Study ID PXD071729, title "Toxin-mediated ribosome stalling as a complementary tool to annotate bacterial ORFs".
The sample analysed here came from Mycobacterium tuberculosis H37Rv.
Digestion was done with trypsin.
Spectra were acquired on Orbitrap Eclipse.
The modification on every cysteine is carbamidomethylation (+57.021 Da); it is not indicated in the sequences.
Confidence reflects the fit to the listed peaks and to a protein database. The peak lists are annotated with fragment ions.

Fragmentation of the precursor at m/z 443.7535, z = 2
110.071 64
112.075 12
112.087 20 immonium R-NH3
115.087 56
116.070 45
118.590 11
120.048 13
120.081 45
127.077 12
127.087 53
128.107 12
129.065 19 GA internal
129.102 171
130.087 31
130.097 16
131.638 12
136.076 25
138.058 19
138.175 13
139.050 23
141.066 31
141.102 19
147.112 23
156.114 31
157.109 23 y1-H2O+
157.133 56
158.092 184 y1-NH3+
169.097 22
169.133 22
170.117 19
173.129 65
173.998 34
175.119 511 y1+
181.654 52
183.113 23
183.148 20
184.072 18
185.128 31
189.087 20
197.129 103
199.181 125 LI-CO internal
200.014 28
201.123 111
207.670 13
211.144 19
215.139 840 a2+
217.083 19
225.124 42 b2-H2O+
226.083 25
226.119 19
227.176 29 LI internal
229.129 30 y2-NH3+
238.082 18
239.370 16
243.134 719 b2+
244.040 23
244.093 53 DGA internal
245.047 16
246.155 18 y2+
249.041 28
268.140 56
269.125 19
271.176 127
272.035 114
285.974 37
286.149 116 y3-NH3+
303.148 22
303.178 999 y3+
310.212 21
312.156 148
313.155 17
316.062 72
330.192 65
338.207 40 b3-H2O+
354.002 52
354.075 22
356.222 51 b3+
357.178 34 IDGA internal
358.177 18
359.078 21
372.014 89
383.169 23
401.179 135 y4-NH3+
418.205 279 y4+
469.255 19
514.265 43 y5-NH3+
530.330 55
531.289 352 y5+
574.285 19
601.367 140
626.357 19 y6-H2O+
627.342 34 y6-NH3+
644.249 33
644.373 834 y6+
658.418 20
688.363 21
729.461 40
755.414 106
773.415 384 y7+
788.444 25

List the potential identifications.
IELIDGAR - confident, 99%

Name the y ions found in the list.
y1, y2, y3, y4, y5, y6 and y7.